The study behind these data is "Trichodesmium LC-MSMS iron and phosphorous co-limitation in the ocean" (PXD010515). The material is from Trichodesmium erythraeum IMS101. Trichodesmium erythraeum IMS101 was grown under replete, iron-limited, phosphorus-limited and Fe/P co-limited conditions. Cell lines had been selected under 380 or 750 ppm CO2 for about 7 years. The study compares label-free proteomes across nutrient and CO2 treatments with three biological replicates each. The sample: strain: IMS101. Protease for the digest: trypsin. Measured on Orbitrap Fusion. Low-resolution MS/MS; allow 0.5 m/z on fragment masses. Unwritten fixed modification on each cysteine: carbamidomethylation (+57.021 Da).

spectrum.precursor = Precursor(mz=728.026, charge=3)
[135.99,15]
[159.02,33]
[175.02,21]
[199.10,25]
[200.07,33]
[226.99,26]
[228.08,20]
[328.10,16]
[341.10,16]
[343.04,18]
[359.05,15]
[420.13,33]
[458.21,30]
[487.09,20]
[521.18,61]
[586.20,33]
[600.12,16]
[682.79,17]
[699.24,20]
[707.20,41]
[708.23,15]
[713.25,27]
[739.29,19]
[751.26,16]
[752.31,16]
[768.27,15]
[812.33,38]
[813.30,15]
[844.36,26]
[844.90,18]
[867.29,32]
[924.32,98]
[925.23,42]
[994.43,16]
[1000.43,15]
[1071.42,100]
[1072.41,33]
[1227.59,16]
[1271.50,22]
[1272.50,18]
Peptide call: LIDQDQVVTVFGCWTSASR
Confidence: confident
Modified residues: only the fixed ones
Molecular formula: C95H148N26O31S
Backbone bonds with an ion: 12 of 18
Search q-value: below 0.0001
Precursor neutral mass: 2181.056 Da
Residues whose order the peaks leave open: D3-Q6, S16-S18
Ions assigned: 175.02 = y1 | 420.13 = y4 | 521.18 = y5 | 707.20 = y6 | 867.29 = y7 | 924.32 = y8 | 1071.42 = y9 | 586.20 = y10^2 | 1271.50 = y11 | 226.99 = b2 | 713.25 = b6 | 812.33 = b7 | 994.43 = b9-H2O | 199.10 = a2 | 159.02 = imm. W | 708.23 = y6+i | 813.30 = b7+i | 925.23 = y8+i | 1072.41 = y9+i | 1272.50 = y11+i